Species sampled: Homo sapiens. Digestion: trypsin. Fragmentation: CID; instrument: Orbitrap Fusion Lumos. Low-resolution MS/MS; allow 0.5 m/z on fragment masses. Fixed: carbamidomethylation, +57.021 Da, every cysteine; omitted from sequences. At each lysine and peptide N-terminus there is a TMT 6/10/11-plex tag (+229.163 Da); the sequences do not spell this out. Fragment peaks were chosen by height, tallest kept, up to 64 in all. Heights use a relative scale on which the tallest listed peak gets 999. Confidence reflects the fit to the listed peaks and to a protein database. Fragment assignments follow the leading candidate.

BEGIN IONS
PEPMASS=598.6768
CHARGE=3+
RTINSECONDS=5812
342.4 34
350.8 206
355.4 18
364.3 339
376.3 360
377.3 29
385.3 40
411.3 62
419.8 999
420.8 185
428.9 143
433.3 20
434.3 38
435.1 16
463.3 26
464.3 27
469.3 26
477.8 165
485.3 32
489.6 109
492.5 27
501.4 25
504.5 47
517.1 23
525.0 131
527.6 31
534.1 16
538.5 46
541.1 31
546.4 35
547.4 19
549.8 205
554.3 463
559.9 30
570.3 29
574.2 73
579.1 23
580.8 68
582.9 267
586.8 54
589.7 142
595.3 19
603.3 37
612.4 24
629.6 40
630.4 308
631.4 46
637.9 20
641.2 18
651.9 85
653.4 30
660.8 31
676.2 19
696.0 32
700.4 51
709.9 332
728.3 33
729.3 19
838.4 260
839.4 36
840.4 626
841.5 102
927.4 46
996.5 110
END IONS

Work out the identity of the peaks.
y1 +K 376.3, y3 +NI 603.3, y4 +P 700.4, y4 2+ 350.8, y6 2+ +SS[Phospho] 477.8, y8 2+ +PL 582.9, b3 +TVS 517.1, b4 +L 630.4, b5 2+ +P 364.3, b6 +L 840.4, b7 +S 927.4, b7 2+ 464.3, b10 2+ +S[Phospho]PN 653.4, b11 2+ +I 709.9, y5-H3PO4 2+ 385.3, y6-H3PO4 2+ 428.9, y7-H3PO4 2+ 485.3, b4-H2O 612.4, b8-H3PO4 996.5, b11-H3PO4 2+ 660.8, y1 iso1 377.3, b4 iso1 631.4, b6 iso1 841.5

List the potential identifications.
TVSLPLSS[Phospho]PNIK (confident, 99%)

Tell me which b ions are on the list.
b3, b4, b5, b6, b7, b10 and b11.

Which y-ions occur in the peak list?
y1, y3, y4, y6 and y8.